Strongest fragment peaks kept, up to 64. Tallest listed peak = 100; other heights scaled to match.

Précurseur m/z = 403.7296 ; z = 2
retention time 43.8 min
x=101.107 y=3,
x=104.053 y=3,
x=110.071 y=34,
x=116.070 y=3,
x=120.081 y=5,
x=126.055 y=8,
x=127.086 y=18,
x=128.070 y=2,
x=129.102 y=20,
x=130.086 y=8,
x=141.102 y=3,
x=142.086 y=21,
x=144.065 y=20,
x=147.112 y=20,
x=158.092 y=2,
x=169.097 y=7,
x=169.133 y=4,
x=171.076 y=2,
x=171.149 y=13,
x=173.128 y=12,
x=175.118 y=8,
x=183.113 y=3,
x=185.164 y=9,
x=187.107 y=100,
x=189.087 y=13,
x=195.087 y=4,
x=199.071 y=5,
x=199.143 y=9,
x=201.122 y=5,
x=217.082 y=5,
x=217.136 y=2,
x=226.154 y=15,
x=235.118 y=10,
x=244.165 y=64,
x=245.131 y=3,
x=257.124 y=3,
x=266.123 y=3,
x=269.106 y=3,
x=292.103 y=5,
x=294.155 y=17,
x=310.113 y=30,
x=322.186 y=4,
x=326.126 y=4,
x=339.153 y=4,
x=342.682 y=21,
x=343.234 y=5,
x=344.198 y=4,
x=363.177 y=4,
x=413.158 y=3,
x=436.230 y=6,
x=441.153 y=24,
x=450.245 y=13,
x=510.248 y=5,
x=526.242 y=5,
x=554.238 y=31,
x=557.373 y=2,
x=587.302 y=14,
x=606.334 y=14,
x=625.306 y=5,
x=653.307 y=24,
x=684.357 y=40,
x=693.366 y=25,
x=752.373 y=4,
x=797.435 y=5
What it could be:
1) LSGLFNR | 90%
Modified residues: none; Precursor mass error: +0.0 ppm; Matched intensity: 10%; Backbone bonds with an ion: 4 of 6; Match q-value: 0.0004; Order not shown by the fragments: G3-L4, F5-N6
Marked peaks: 120.08 [imm F], 158.09 [y1-NH3], 173.13 [a2], 175.12 [y1], 183.11 [b2-H2O], 201.12 [b2], 436.23 [y3], 606.33 [y5], 693.37 [y6]
Further peaks fit a co-eluting peptide: DTVVLPHQFR/3 at m/z 404.56, with 217.08 [b2], 322.19 [y2], 450.25 [y3], 587.30 [y4], 684.36 [y5], 797.44 [y6]

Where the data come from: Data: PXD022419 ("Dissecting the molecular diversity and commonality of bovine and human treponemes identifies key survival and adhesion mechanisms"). Sample details: material: cell pellet. Peptides were generated by digestion with trypsin. The instrument in this experiment was Q Exactive.